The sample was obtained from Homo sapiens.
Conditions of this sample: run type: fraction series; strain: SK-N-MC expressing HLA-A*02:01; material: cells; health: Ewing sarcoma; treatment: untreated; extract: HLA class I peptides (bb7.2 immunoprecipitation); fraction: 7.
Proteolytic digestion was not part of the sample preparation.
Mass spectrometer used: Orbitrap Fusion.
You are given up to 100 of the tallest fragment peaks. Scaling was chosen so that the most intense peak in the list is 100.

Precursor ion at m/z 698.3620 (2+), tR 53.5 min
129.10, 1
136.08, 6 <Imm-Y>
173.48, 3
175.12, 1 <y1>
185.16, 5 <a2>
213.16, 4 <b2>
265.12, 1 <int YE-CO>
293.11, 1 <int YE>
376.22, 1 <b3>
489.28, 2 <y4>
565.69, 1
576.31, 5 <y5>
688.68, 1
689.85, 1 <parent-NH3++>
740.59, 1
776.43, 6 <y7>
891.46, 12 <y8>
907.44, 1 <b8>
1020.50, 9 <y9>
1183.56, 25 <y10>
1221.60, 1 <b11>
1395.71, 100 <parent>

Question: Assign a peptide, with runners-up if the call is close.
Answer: VLYEDSLSSQVR
Probability: 0.99
Next best: n/a

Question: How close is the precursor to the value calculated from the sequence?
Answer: Calculation gives m/z 698.3594, hence an error of +3.8 ppm.

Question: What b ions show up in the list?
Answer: b2, b3, b8 and b11.